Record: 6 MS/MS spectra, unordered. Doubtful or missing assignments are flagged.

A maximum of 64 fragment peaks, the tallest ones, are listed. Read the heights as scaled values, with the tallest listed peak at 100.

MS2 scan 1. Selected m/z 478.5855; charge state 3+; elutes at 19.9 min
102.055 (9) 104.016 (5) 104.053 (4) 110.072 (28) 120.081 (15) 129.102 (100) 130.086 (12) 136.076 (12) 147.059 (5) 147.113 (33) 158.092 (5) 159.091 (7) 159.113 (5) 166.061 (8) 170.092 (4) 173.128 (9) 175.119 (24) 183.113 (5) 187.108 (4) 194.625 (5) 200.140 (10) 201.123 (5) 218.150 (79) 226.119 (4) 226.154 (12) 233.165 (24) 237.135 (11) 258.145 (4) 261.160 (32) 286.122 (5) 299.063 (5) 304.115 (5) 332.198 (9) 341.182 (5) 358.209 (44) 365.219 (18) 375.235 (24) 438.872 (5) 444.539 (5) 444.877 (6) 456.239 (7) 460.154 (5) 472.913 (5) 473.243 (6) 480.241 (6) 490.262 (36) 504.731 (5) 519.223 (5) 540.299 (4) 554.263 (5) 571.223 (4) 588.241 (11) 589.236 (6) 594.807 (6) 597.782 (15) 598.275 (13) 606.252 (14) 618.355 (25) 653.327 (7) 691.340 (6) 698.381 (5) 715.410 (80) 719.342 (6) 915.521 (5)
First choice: KC[Propionamide]SESIPKDSLR
How sure: fair, 75%
Labelled peaks:
102.055 immonium E
158.092 y1-NH3
175.119 y1
286.122 b2-NH3
304.115 internal SES
341.182 internal PKD
358.209 y6²⁺
375.235 y3
472.913 prec-NH3³⁺
490.262 y4
519.223 b4
588.241 b5-H2O
606.252 b5
618.355 y5
653.327 y11²⁺
691.340 a6
698.381 y6-NH3
715.410 y6
719.342 b6
915.521 y8

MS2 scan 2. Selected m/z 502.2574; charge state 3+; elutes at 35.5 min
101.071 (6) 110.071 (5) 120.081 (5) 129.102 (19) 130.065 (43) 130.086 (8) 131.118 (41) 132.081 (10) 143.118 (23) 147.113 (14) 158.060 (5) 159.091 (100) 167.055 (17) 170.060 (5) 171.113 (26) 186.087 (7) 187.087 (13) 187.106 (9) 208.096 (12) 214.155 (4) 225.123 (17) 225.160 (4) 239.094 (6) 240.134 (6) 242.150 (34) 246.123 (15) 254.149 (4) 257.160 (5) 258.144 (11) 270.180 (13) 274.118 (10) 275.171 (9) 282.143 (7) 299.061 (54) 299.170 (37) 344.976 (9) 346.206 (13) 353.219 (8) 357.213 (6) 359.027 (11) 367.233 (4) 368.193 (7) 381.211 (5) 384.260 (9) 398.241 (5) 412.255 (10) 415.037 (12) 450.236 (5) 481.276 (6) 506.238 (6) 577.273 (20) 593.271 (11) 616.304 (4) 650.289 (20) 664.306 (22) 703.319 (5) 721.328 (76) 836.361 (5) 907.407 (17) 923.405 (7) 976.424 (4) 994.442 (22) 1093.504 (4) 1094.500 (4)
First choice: LQGIVSWGSGC[Propionamide]AQK
How sure: fair, 70%
Labelled peaks:
101.071 immonium Q
129.102 y1-H2O
130.086 y1-NH3
143.118 internal GI-CO
147.113 y1
159.091 immonium W
171.113 internal GI
186.087 internal QG
187.106 internal VS
214.155 a2
225.123 b2-NH3
242.150 b2
246.123 internal SW-CO
257.160 y2-H2O
258.144 y2-NH3
270.180 internal GIV
274.118 internal SW
275.171 y2
282.143 b3-NH3
299.170 b3
346.206 y3
357.213 internal GIVS
384.260 a4
398.241 internal QGIV
412.255 b4
577.273 y5
664.306 y6
703.319 y7-H2O
721.328 y7
907.407 y8
976.424 y9-H2O
994.442 y9
1093.504 y10
1094.500 y10+i

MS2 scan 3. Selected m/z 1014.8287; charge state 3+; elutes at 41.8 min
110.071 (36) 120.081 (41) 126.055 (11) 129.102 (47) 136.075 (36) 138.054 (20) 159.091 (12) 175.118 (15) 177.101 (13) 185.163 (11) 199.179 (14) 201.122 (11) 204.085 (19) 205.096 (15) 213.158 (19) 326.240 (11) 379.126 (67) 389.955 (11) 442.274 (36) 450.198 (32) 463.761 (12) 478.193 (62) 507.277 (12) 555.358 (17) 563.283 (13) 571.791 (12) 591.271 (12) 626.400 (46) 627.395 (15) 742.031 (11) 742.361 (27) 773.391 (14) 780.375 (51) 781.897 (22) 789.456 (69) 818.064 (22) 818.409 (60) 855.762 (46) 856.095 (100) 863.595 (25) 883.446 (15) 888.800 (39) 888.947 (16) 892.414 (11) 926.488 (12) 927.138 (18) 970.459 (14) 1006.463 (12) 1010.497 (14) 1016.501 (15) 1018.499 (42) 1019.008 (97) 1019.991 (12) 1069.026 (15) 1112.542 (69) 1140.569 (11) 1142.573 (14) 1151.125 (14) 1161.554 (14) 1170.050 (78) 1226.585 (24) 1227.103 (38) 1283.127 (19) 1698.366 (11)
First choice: NC[Trioxidation]IVLIDSTPYRQWYESHYALPLGR
How sure: good, 85%
Molecular formula: C137H204N36O41S | From protein: Small ribosomal subunit protein eS8 (RPS8, P62241) | Protein's organism: Homo sapiens
Labelled peaks:
110.071 immonium H
136.075 immonium Y
159.091 immonium W
175.118 y1
185.163 internal IV-CO
213.158 internal IV
326.240 internal IVL
379.126 b3
442.274 y4
450.198 a4
463.761 y8²⁺
478.193 b4
507.277 y9²⁺
555.358 y5
563.283 y10-NH3²⁺
571.791 y10²⁺
591.271 b5
626.400 y6
789.456 y7
1006.463 b16-H2O²⁺
1018.499 y16²⁺
1019.008 y16²⁺+i
1069.026 y17²⁺
1112.542 y18²⁺
1142.573 y10
1161.554 y19-NH3²⁺
1170.050 y19²⁺
1226.585 y20²⁺
1283.127 y21²⁺

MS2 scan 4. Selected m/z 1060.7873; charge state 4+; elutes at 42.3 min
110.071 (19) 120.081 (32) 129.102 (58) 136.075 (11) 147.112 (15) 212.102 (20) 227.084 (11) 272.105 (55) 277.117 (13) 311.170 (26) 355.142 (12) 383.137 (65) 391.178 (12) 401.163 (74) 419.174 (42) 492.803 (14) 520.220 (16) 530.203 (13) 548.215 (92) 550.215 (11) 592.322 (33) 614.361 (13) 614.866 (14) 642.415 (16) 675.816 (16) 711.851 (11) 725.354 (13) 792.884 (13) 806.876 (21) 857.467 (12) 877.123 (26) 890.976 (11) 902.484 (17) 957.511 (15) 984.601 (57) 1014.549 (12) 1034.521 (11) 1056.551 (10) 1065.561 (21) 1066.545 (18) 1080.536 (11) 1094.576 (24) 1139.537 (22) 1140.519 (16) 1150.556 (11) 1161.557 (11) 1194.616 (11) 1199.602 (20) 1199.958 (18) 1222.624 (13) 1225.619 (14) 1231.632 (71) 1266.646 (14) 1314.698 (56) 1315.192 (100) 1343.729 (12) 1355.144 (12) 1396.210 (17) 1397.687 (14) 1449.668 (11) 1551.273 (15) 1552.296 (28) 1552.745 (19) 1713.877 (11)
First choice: C[Pyro-carbamidomethyl]KFEPPLFHPNVYPSGTVC[Carbamidomethyl]LSILEEDKDWRPAITIK
How sure: tentative, 40%
Labelled peaks:
110.071 immonium H
120.081 immonium F
129.102 y1-H2O
136.075 immonium Y
147.112 y1
212.102 internal PN
272.105 b2
277.117 internal FE
311.170 internal PNV
391.178 a3
401.163 b3-H2O
419.174 b3
492.803 y8²⁺
520.220 a4
530.203 b4-H2O
548.215 b4
592.322 internal PPLFH
614.361 y10²⁺
614.866 y10²⁺+i
642.415 y6
675.816 b11²⁺
725.354 b12²⁺
806.876 b13²⁺
857.467 y14²⁺
957.511 y16²⁺
984.601 y8
1034.521 y27³⁺
1056.551 prec-NH3⁴⁺
1139.537 b9
1222.624 y21²⁺
1231.632 y32³⁺
1314.698 y23²⁺
1315.192 y23²⁺+i
1396.210 y24²⁺
1449.668 b25²⁺
1551.273 y27²⁺

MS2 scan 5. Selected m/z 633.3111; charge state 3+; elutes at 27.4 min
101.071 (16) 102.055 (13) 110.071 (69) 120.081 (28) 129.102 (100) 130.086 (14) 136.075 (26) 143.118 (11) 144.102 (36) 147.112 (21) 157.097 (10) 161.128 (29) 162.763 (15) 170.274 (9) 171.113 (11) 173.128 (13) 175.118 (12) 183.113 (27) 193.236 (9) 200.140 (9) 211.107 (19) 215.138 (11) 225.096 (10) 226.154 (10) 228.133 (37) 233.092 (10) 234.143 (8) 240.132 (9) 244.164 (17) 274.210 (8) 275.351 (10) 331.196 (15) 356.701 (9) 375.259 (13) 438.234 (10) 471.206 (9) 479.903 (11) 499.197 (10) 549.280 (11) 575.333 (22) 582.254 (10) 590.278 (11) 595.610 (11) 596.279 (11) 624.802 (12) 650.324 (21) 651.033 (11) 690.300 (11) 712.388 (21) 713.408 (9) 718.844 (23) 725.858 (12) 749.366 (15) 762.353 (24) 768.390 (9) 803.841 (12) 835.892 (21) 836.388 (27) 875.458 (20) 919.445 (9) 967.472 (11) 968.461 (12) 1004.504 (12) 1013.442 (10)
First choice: no confident match

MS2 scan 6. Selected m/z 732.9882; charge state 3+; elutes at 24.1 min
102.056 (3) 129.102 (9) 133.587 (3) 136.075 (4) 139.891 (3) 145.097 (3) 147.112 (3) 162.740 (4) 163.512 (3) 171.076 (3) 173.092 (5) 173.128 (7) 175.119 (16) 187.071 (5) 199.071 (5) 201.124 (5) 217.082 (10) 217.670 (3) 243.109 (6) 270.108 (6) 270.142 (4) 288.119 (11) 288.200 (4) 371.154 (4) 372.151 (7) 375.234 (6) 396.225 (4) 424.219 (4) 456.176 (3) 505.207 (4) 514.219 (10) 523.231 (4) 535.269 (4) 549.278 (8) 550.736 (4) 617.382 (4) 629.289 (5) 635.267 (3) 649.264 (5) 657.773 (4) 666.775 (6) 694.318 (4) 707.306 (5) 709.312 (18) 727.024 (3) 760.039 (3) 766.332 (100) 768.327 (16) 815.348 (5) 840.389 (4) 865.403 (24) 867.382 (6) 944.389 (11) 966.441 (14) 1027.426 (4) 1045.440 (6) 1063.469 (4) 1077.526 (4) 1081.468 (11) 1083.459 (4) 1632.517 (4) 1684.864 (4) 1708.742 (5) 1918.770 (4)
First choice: AGNEKEEGETADTVGC[Carbamidomethyl]C[Propionamide]SLR
How sure: good, 90%
Molecular formula: C85H141N27O37S2 | From protein: DNA topoisomerase 1 (TOP1, P11387) | Protein's organism: Homo sapiens
Labelled peaks:
102.056 immonium E
145.097 internal TA-CO
173.092 internal TA
173.128 internal TV-CO
175.119 y1
187.071 internal EG
199.071 internal DT-H2O
201.124 internal TV
217.082 internal DT
243.109 b3
270.108 internal GET-H2O
288.119 internal GET
288.200 y2
371.154 b7-NH3²⁺
372.151 b4
375.234 y3
514.219 b10-H2O²⁺
523.231 b10²⁺
549.278 y4
629.289 b6
657.773 b13-H2O²⁺
666.775 b13²⁺
707.306 b14-H2O²⁺
709.312 y5
766.332 y6
815.348 b8
865.403 y7
944.389 b9
966.441 y8
1027.426 b10-H2O
1045.440 b10
1063.469 y19²⁺
1081.468 y9

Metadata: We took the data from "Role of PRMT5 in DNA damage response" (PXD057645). organism=Homo sapiens. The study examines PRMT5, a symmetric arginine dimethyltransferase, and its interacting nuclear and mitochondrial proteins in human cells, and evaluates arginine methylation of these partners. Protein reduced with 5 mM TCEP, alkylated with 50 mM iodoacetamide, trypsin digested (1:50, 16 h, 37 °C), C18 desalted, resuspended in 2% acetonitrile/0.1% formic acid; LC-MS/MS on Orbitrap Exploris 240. Conditions of this sample: treatment: untreated. Digestion protease: trypsin. These are HCD spectra acquired on Orbitrap Exploris 240.